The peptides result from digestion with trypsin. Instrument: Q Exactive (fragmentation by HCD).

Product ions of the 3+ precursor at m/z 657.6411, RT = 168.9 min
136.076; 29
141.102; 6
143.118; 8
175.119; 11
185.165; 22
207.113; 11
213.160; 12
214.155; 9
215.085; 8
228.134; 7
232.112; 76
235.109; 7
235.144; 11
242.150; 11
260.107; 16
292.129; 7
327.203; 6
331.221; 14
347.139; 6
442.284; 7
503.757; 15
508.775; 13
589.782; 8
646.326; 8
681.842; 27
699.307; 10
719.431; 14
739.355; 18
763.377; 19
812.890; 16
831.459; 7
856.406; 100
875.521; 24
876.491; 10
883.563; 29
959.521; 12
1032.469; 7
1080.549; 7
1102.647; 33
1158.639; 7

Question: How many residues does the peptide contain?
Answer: 17 residues long.

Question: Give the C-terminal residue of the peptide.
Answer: Arginine, i.e. R.

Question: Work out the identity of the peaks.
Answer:
175.119 y1
331.221 y2
503.757 y8^2
589.782 y10^2
646.326 y11^2
681.842 y12^2
739.355 y13^2
812.890 y14^2
856.406 y15^2
260.107 b2
347.139 b3
232.112 a2
207.113 SF-28 internal
228.134 QV internal
235.109 SF internal
242.150 ALG internal

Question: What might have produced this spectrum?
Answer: C(cam)VSFDALGDQVFADDRR
Est. probability: 0.99
Further peaks fit a co-eluting peptide: VLGGLGVAIISTSK, 2+, precursor 657.90. Ions: b2 213.160, b4 327.203, y7 719.431, y9 875.521, y12 1102.647